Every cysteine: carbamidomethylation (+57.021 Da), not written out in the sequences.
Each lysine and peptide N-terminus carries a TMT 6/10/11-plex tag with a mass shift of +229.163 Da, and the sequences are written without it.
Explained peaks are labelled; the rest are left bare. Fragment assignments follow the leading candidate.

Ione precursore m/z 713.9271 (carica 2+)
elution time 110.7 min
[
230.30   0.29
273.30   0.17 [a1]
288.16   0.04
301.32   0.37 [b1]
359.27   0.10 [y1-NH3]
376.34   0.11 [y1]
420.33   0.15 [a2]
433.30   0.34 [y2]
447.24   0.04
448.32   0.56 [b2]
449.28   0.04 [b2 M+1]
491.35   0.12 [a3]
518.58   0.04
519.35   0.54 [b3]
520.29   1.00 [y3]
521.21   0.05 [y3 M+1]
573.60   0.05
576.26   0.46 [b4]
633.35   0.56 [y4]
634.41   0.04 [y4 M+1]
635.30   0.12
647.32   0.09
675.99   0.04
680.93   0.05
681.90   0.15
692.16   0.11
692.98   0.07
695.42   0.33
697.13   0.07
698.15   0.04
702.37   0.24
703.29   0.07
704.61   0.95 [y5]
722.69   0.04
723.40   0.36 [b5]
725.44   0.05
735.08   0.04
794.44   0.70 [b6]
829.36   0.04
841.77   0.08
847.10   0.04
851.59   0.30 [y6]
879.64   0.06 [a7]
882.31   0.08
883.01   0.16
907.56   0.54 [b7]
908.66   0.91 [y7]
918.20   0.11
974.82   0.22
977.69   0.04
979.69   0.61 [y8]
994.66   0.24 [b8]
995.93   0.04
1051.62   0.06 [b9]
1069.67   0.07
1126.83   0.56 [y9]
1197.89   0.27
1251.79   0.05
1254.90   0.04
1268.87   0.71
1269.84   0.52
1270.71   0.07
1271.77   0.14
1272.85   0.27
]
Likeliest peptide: AFAGFAISGK
Confidence: near certain, 99%
PTMs: only the fixed ones | Formula: C62[13C]8H109N13[15N]2O16 | Calculated mass: 1425.8386 Da | Precursor mass error: +0.7 ppm | Intensity explained: 67% | Source protein: Nodal modulator 3 (PAPYR_3891, A0ABQ8UQM5) | Taxon: Paratrimastix pyriformis | Specificity: one end was not made by the enzyme

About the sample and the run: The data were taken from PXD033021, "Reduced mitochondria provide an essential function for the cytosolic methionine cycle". The sample was obtained from Paratrimastix pyriformis. The study maps the subcellular proteome of the free-living anaerobic flagellate Paratrimastix pyriformis, which has reduced mitochondria, using LOPIT. Differential centrifugation fractions were TMT-labelled, pooled into one multiplex and split into high-pH reversed-phase fractions, to assign proteins to organelles including those of one-carbon folate metabolism. Recorded for this sample: material: cells; tmt channels: differential centrifugation subcellular fractions (LOPIT). Peptides were generated by digestion with trypsin. Spectra were recorded on Orbitrap Fusion using CID fragmentation. The fragment scans are low resolution (about ±0.5 m/z).